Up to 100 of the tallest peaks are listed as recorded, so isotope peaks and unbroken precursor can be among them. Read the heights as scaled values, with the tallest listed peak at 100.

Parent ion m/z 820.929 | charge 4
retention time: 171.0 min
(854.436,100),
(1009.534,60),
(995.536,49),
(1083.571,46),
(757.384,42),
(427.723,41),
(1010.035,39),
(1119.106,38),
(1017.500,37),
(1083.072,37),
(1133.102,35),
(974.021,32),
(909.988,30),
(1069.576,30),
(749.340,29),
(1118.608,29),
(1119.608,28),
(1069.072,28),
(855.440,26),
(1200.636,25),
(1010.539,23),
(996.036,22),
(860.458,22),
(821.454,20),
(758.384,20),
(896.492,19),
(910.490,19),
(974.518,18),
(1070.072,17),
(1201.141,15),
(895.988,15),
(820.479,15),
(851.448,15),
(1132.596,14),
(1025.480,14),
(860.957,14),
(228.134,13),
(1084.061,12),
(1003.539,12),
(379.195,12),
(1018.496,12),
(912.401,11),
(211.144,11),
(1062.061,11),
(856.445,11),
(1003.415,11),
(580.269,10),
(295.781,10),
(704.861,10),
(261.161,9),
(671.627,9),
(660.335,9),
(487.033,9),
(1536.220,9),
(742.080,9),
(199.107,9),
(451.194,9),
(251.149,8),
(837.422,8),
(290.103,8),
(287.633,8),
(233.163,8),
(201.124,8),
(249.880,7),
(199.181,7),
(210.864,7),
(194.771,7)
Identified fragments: 660.34 = y6, 757.38 = y7, 379.20 = y7++, 854.44 = y8, 427.72 = y8++, 1017.50 = y9, 749.34 = b6, 912.40 = b7, 1025.48 = b8, 704.86 = b11++, 860.46 = b14++, 909.99 = b15++, 974.02 = b16++, 1009.53 = b17++, 1083.07 = b18++, 1132.60 = b19++, 851.45 = b14-H2O++, 201.12 = internal TV, 211.14 = internal PL, 228.13 = internal IN, 580.27 = internal PPEAGQ, 758.38 = y7 iso1, 855.44 = y8 iso1, 856.45 = y8 iso2, 860.96 = b14++ iso1, 910.49 = b15++ iso1, 974.52 = b16++ iso1, 1010.04 = b17++ iso1, 1010.54 = b17++ iso2, 1018.50 = y9 iso1, 1083.57 = b18++ iso1, 1133.10 = b19++ iso1
Candidate sequences:
1. RMAQFDYLINRPLTVQAFVYPPEAGQQK: 0.90
Modifications: none
Calculated mass: 3279.6863 Da
Explained intensity: 60%
Backbone bonds with an ion: 13 of 27

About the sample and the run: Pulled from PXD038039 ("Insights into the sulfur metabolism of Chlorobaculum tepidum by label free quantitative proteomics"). The sample derives from Chlorobaculum tepidum TLS. Sample conditions: material: whole cell lysate; time: 40 hours post incubation. The protease here was trypsin. Dissociation method: HCD.